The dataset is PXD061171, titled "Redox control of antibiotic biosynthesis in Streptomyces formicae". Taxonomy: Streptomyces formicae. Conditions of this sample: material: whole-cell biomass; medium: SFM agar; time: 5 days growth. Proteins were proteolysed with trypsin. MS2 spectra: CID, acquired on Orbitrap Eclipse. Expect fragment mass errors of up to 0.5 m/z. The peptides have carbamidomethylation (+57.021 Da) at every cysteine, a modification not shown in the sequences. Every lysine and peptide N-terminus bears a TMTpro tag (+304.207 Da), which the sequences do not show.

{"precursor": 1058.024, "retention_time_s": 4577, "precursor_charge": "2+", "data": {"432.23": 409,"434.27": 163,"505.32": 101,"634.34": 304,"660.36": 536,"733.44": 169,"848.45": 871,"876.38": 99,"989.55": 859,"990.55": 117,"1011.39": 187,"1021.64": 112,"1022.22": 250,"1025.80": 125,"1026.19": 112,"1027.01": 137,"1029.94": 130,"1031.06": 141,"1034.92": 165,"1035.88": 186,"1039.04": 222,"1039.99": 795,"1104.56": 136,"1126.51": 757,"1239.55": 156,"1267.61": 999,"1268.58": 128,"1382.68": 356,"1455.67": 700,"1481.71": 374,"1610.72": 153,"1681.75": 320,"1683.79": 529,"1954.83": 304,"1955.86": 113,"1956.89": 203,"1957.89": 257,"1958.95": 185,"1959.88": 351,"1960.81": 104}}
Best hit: EAEVDYDLTDIDAVSR
Reliability: 0.99
Calculated monoisotopic mass: 2114.0340 Da | Explained intensity: 68% | Cleavages seen: 10 of 15 | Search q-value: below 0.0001 | Source protein: Dihydroxy-acid dehydratase (ilvD, A0A291QDH3) | Observed mass: 2114.033 Da | Residues whose order the peaks leave open: T9-D10, I11-D12, A13-R16
Fragment assignments: y4 = 432.23, b1 = 434.27, b2 = 505.32, b3 = 634.34, y6 = 660.36, b4 = 733.44, b5 = 848.45, y8 = 876.38, y9 = 989.55, y9 13C = 990.55, b6 = 1011.39, y10 = 1104.56, b7 = 1126.51, b8 = 1239.55, y11 = 1267.61, y11 13C = 1268.58, y12 = 1382.68, b10 = 1455.67, y13 = 1481.71, y14 = 1610.72, y15 = 1681.75, b12 = 1683.79